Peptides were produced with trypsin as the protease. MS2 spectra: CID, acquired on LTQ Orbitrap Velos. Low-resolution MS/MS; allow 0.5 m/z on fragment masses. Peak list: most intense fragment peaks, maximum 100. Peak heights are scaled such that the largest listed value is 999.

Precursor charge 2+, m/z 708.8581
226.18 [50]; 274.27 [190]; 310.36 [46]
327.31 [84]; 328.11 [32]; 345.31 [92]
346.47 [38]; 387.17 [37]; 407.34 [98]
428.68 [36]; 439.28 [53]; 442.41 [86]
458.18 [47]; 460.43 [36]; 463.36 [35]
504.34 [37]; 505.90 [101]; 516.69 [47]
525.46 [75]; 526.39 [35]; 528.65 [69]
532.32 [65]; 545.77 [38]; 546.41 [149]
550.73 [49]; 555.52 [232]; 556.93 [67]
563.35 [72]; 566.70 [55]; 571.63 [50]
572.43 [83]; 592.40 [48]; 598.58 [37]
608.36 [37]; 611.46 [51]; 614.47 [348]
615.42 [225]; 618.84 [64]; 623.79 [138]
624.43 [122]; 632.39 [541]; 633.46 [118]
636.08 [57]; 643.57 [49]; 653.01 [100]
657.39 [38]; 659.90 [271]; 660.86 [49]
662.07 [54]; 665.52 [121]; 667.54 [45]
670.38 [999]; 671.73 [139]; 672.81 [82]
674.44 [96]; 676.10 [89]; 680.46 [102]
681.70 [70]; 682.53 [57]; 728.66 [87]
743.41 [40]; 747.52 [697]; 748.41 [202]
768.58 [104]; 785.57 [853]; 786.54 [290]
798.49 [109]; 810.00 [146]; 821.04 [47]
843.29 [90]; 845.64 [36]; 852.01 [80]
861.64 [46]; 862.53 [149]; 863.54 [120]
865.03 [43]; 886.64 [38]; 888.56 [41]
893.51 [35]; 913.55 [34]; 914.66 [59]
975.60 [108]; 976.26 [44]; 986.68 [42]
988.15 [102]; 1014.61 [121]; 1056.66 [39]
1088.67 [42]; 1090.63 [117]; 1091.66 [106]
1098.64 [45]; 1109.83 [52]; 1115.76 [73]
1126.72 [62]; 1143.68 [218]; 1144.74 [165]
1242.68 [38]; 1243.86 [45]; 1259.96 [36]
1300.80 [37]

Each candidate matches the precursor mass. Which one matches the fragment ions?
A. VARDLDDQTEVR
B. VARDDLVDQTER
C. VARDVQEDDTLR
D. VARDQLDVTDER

A, peptide VARDLDDQTEVR. Matching b and y ions: 19 for A, 10 for B, 12 for C and 10 for D.

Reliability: 99%
Identified fragments: 274.27: y2 | 310.36: b3-NH3 | 327.31: b3 | 442.41: b4 | 504.34: y4 | 555.52: b5 | 572.43: b10++ | 614.47: y5-H2O | 632.39: y5 | 633.46: y5 iso1 | 670.38: b6 | 747.52: y6 | 748.41: y6 iso1 | 785.57: b7 | 786.54: b7 iso1 | 862.53: y7 | 913.55: b8 | 975.60: y8 | 1014.61: b9 | 1090.63: y9 | 1143.68: b10 | 1144.74: b10 iso1 | 1242.68: b11 | 1300.80: y11-NH3